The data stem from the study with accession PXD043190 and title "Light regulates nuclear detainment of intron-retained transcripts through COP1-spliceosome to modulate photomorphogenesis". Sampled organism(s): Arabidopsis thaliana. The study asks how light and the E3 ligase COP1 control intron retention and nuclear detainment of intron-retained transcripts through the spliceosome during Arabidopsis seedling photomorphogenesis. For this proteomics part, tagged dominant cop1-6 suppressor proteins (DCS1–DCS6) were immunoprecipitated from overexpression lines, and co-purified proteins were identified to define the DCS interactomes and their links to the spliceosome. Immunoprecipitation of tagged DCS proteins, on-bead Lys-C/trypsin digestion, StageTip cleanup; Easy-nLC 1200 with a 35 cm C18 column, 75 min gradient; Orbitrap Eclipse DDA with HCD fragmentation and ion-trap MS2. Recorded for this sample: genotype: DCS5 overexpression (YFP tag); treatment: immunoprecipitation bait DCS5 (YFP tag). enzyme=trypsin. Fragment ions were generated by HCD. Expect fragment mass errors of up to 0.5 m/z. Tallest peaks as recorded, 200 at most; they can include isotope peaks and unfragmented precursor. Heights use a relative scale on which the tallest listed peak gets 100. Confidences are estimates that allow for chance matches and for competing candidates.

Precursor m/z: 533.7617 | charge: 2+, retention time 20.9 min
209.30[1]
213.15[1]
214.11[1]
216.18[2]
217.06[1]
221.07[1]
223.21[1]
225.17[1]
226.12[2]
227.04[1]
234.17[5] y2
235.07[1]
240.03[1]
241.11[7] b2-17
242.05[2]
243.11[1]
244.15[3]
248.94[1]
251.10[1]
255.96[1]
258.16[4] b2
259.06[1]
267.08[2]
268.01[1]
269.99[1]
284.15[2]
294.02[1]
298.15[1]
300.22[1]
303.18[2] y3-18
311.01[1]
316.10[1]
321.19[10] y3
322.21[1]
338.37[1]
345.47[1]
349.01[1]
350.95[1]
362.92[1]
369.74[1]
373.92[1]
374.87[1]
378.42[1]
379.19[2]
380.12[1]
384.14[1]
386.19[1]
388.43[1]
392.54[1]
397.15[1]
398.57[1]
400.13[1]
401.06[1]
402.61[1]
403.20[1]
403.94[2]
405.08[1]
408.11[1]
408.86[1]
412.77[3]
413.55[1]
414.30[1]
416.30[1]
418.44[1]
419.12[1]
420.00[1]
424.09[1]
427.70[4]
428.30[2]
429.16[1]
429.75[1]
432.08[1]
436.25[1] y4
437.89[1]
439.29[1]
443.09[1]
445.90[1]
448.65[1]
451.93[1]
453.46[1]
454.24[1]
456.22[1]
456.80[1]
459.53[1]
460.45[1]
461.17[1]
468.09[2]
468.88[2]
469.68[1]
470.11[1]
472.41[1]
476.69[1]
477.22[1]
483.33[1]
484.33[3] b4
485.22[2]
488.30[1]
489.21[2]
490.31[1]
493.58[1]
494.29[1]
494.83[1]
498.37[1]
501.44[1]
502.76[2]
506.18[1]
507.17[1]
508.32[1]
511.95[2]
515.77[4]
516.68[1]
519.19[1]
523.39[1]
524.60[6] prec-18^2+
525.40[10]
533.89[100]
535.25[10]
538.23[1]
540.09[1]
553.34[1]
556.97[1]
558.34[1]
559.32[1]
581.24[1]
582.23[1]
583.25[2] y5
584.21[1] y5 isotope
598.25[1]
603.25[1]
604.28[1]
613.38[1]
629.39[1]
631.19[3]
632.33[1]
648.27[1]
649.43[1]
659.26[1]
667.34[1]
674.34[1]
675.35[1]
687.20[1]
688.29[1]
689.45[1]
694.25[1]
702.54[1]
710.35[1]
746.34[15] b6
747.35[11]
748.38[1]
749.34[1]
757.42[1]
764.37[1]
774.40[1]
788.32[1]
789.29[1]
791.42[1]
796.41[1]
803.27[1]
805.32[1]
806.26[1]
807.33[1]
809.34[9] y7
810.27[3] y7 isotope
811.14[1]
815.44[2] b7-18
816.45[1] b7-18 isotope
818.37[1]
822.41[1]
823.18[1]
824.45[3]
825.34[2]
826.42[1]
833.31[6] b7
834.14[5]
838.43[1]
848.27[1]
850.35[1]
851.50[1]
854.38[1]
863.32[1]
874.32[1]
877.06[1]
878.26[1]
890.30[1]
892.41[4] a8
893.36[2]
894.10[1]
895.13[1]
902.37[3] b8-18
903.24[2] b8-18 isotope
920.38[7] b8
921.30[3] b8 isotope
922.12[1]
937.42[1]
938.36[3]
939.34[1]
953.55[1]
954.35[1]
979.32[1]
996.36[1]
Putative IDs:
  TRPEFDSSK - 98%
Elemental formula: C45H71N13O17 | Calculated mass: 1065.5091 Da | Precursor error: -0.2 ppm | Share of listed intensity explained: 24% | Bonds covered: 6 of 8 | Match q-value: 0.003 | Neutral mass: 1065.509 Da